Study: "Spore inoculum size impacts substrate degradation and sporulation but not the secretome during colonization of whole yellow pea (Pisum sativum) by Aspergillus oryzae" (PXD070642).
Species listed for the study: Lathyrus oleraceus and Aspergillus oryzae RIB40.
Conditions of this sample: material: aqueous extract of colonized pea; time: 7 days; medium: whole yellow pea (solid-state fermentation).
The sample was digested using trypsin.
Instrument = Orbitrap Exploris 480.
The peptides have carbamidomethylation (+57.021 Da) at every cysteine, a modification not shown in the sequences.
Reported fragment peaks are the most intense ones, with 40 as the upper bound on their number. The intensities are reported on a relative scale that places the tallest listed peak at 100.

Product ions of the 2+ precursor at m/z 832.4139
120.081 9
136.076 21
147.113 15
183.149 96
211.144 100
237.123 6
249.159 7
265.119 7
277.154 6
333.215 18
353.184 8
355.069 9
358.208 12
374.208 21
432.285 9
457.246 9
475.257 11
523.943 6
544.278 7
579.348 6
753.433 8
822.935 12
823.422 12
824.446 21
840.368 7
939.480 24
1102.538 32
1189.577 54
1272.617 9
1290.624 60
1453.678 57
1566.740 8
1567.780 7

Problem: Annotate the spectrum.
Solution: 147.113 = y1 +K, 333.215 = y3 +SV, 432.285 = y4 +V, 579.348 = y5 +F, 824.446 = y8 +ASS, 939.480 = y9 +D, 1102.538 = y10 +Y, 1189.577 = y11 +S, 1290.624 = y12 +T, 1453.678 = y13 +Y, 1566.740 = y14 +L, 211.144 = b2 +PL, 374.208 = b3 +Y, 475.257 = b4 +T, 840.368 = b7 +SYD, 1272.617 = y12-H2O, 457.246 = b4-H2O, 544.278 = b5-H2O, 183.149 = a2, 823.422 = precursor-H2O++, 237.123 = internal YT-CO, 249.159 = internal LY-CO, 265.119 = internal YT, 277.154 = internal LY, 120.081 = immonium F, 136.076 = immonium Y

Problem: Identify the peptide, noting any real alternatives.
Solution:
1. PLYTSYDASSFVSVK	0.99

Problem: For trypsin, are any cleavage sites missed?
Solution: No.

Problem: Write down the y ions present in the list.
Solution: y1, y3, y4, y5, y8, y9, y10, y11, y12, y13 and y14.

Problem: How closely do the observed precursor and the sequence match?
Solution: Calculation gives m/z 832.4143, hence an error of -0.5 ppm.